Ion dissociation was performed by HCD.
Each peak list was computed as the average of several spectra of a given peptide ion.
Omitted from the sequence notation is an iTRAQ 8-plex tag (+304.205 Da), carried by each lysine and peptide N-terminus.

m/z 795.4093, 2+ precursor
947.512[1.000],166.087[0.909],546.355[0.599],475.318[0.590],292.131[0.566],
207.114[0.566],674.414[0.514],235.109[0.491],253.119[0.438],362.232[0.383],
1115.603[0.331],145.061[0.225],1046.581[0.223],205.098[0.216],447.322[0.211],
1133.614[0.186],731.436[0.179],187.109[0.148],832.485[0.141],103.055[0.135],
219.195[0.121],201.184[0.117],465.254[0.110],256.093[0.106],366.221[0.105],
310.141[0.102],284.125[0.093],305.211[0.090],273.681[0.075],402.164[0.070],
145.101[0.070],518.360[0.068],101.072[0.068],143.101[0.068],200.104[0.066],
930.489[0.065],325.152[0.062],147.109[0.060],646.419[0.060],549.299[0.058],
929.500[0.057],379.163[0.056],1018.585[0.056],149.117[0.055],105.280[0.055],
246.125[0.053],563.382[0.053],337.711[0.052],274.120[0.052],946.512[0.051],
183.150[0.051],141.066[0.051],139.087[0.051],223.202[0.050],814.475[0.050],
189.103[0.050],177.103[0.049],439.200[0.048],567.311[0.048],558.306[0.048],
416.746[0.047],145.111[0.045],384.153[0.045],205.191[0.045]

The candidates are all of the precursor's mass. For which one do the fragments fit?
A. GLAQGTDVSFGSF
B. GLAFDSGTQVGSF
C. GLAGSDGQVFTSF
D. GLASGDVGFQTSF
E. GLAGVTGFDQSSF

Final answer: A, GLAQGTDVSFGSF. Counting the matched b and y ions gives 12 for A, 6 for B, 5 for C, 5 for D and 5 for E.

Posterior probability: 0.99
Interpreted peaks: 101.072 [imm. Q], 145.061 [internal GS], 166.087 [y_1+], 177.103 [internal FG-CO], 187.109 [internal VS], 200.104 [internal AQ], 205.098 [internal FG], 235.109 [y_2-H2O+], 253.119 [y_2+], 292.131 [y_3-H2O+], 305.211 [intact tag], 310.141 [y_3+], 362.232 [b_1+], 379.163 [internal SFGS], 402.164 [internal QGTD], 439.200 [y_4-H2O+], 447.322 [a_2+], 475.318 [b_2+], 518.360 [a_3+], 546.355 [b_3+], 646.419 [a_4+], 674.414 [b_4+], 731.436 [b_5+], 814.475 [b_6-H2O+], 832.485 [b_6+], 929.500 [b_7-H2O+], 930.489 [b_7-NH3+], 947.512 [b_7+], 1018.585 [a_8+], 1046.581 [b_8+], 1115.603 [b_9-H2O+], 1133.614 [b_9+]